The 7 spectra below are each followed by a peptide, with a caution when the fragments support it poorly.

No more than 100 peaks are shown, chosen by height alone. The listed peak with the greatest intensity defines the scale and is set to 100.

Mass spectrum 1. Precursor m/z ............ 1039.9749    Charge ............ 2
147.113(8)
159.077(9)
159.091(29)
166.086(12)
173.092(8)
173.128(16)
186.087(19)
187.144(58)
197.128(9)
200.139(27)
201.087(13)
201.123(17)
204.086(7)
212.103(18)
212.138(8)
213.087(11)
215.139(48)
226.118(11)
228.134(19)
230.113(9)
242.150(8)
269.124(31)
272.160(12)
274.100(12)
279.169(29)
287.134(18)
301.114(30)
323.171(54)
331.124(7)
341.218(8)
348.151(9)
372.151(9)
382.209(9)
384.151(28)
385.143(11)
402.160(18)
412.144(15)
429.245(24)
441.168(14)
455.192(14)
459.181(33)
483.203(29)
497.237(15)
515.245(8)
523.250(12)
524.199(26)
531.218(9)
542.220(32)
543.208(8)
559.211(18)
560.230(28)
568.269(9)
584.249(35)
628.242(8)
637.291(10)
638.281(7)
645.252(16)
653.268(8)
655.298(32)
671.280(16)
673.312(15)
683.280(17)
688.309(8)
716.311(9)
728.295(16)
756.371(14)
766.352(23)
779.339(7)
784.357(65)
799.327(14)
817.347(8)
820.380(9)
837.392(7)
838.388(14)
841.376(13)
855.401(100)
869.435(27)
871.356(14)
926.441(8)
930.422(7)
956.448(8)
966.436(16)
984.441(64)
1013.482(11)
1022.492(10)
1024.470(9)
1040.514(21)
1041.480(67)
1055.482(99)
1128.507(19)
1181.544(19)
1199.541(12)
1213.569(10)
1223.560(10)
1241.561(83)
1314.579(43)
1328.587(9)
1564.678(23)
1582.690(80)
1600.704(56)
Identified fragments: -
First choice: no confident match

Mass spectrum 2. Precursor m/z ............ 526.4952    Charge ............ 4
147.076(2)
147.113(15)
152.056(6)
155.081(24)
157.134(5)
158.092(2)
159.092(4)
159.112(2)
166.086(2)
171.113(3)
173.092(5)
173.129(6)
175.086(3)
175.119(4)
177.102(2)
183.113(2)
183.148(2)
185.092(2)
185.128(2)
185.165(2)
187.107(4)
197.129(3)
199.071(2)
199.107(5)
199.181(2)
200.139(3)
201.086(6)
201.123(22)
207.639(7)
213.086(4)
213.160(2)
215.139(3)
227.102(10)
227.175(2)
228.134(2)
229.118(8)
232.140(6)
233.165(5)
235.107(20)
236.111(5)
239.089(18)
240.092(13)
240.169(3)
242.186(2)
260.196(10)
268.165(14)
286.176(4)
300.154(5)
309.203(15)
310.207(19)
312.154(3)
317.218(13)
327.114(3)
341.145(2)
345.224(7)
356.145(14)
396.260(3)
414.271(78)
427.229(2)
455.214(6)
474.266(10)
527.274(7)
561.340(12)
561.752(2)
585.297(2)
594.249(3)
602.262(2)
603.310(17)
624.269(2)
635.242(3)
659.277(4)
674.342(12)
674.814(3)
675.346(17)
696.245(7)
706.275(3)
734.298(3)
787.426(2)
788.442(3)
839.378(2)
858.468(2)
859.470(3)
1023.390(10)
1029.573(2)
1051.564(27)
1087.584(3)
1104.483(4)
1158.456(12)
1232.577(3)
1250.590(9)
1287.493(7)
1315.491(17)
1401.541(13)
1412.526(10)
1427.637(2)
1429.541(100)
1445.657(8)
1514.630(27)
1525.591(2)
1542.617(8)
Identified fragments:
y1 147.113
y3++ 159.112
y4++ 207.639
y2-H2O 242.186
y2 260.196
int(PGL) 268.165
int(LAD) 300.154
y3 317.218
b4-H2O 341.145
y4-H2O 396.260
y4 414.271
y5 561.340
y11++ 674.814
b12 1315.491
a13 1401.541
b13-NH3 1412.526
y12-H2O 1427.637
b13 1429.541
y12 1445.657
a14 1514.630
b14-NH3 1525.591
b14 1542.617
First choice: AAESLADPTEYENLFPGLK with a calcium ion in place of two protons (+37.947 Da) (unlocalised)
How sure: very likely, 90%

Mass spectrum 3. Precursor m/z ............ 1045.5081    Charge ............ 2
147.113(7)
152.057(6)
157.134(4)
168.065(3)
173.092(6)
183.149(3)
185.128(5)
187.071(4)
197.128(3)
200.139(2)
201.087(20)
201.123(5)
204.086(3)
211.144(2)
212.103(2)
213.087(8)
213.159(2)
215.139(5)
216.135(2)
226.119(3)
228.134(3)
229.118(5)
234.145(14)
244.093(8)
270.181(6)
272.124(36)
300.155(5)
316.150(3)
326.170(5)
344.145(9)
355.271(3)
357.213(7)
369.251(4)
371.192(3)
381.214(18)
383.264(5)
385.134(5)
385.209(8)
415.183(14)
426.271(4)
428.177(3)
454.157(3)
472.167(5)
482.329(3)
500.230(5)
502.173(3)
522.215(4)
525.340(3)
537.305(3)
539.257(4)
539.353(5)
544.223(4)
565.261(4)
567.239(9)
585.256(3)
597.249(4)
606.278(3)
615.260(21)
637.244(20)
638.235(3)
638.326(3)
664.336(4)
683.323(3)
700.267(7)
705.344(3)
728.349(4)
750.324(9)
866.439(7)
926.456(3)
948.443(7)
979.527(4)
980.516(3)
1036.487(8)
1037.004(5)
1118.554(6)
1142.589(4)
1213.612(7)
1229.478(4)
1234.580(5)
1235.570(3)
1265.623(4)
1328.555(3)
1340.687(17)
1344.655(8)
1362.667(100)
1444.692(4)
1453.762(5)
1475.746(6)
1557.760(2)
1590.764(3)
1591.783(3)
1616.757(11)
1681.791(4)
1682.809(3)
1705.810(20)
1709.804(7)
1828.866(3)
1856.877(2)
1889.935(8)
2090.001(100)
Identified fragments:
a3 216.135
b3-H2O 226.119
b6 539.257
b7 638.326
b9 866.439
y9 948.443
b10 979.527
precursor-NH3++ 1037.004
b11 1142.589
b12 1213.612
b14 1444.692
b15 1557.760
y17-H2O 1828.866
First choice: AATTGHVIDIYAC(+57.02)ALDQTGL
How sure: likely, 75%

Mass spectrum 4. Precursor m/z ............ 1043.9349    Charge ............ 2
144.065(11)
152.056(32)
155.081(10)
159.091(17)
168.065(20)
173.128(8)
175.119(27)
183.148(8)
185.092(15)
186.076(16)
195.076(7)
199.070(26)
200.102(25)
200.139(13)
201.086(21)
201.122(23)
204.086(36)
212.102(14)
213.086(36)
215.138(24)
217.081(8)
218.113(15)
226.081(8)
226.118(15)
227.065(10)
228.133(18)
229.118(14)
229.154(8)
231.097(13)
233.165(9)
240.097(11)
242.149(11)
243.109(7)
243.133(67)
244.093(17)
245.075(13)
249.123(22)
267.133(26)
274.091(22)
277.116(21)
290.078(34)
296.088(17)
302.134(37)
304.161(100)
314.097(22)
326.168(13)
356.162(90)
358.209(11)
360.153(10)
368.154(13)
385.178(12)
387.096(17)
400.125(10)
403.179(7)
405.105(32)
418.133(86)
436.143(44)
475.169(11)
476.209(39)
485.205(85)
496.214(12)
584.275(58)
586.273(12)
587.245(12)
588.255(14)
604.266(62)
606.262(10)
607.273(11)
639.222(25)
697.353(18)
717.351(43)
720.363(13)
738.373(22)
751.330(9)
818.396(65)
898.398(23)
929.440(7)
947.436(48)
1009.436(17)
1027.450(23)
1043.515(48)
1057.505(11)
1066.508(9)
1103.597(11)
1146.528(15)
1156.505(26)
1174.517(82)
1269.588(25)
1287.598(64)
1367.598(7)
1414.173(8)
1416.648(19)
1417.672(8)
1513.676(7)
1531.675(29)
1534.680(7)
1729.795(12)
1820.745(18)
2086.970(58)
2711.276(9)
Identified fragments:
b2-H2O 213.086
b2 231.097
y2-H2O 249.123
y2 267.133
int(EDC(+57.02)-H2O) 387.096
int(EDC(+57.02)) 405.105
b6-H2O 607.273
b7-H2O 720.363
b7 738.373
b8 898.398
b9-H2O 1009.436
b9 1027.450
a10 1146.528
b10-H2O 1156.505
b10 1174.517
b11-H2O 1269.588
b11 1287.598
b12 1416.648
b13-H2O 1513.676
b13 1531.675
b15 1820.745
First choice: ETGLSHLC(+57.02)EFIEDC(+57.02)EFT
How sure: very likely, 90%
PTMs: carbamidomethylation on C8 and carbamidomethylation on C14
Elemental formula: C89H131N21O33S2
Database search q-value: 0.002
Cleavage: one end was not made by the enzyme

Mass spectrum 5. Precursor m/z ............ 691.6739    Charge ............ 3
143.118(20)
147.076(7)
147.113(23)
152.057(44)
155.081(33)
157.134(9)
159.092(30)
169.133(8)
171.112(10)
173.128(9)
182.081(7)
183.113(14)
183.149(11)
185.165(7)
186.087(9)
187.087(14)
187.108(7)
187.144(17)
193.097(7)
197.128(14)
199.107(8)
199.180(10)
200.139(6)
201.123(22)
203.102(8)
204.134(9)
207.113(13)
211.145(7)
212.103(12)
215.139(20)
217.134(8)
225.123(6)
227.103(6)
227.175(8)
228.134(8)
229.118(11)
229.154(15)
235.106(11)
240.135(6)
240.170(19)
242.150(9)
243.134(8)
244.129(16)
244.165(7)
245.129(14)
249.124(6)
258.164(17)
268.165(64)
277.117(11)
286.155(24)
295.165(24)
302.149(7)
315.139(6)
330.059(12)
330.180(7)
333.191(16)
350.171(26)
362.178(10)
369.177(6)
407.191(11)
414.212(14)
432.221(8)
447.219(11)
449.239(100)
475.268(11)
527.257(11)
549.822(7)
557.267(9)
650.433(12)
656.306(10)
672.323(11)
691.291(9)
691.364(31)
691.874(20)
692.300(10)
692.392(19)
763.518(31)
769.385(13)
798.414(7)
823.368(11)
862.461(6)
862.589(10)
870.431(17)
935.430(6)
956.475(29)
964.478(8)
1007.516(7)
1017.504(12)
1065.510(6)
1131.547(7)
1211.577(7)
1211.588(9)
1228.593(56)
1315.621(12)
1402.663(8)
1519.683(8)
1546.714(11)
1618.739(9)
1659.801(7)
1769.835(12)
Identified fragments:
y1 147.113
imm. W 159.092
a2 258.164
b2 286.155
b3 414.212
y4 527.257
y9-H2O++ 557.267
y5 656.306
y6 769.385
y7 870.431
y8 1017.504
y9 1131.547
y10-NH3 1211.577
y10 1228.593
y11 1315.621
y12 1402.663
y14 1546.714
y15 1659.801
y16-H2O 1769.835
First choice: VWQLGSSSPNFTLEGH(+57.02)EK
How sure: toss-up, 50%
Alternatives: VWQLGSSSPNFTLEGHE(+57.02)K (long shot, 15%); VWQLGSSSPNFTLEGHEK(+57.02) (long shot, 5%)
Localization is not certain.

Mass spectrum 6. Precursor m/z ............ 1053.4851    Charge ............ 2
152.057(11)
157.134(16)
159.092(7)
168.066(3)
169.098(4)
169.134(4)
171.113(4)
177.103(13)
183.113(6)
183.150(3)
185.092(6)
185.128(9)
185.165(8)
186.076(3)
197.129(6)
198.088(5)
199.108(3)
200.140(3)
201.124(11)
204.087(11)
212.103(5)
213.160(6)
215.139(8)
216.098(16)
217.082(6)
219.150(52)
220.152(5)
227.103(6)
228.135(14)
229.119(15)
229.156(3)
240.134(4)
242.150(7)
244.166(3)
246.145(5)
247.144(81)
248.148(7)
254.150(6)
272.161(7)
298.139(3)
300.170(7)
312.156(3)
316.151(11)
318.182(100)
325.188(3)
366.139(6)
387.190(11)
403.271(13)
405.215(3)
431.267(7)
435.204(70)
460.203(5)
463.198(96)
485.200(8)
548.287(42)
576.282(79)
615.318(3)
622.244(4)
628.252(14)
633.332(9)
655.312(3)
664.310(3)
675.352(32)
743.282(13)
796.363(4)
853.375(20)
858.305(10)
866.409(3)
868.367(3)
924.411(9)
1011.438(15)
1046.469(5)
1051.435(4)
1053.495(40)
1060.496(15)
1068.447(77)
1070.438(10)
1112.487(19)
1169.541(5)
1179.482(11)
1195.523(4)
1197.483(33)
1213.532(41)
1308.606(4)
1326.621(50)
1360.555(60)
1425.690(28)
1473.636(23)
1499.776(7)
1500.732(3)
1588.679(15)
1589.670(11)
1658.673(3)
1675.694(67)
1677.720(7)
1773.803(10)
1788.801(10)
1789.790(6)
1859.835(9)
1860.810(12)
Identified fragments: -
First choice: unassigned

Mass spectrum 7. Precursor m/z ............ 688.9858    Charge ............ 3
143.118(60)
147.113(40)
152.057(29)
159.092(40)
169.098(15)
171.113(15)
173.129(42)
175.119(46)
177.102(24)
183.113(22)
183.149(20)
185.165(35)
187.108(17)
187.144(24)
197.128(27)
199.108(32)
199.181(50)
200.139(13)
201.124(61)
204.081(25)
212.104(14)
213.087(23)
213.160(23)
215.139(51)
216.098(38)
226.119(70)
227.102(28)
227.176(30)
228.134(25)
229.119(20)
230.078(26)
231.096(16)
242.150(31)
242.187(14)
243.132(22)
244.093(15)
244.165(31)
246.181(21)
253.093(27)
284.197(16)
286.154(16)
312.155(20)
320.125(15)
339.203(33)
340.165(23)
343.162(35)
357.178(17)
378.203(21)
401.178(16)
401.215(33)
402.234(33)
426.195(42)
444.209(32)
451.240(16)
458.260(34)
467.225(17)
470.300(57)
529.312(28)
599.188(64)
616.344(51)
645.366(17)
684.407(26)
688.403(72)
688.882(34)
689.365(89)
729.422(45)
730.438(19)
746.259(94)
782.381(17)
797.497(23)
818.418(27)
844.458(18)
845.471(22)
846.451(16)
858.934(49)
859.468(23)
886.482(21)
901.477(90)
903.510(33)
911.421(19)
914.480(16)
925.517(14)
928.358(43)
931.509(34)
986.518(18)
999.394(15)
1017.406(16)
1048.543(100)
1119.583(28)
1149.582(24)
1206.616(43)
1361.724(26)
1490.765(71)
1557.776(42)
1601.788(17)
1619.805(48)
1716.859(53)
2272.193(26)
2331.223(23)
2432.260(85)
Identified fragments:
y1 175.119
b2 253.093
y2-H2O 286.154
int(FGD) 320.125
y3 401.215
y8++ 451.240
y4 529.312
b5 599.188
y5 616.344
y6 729.422
b6 746.259
y7 844.458
y8 901.477
b8-H2O 928.358
b9-H2O 999.394
b9 1017.406
y9 1048.543
y10 1119.583
y11 1206.616
First choice: HDDC(+57.02)AFLSAFGDLSKPER
How sure: near certain, 99%
PTMs: carbamidomethylation on C4
Elemental formula: C89H133N25O30S
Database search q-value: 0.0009
Cleavage: one end was not made by the enzyme

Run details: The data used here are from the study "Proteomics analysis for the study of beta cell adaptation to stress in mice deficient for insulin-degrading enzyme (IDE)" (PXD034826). The sample originates from Mus musculus. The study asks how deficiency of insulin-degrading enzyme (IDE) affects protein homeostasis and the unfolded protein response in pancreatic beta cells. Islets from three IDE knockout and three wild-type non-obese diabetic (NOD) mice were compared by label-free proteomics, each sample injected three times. Digestion protease: trypsin. The data come from timsTOF. Fragment m/z values are singly charged equivalents where a charge could be assigned, and as recorded otherwise.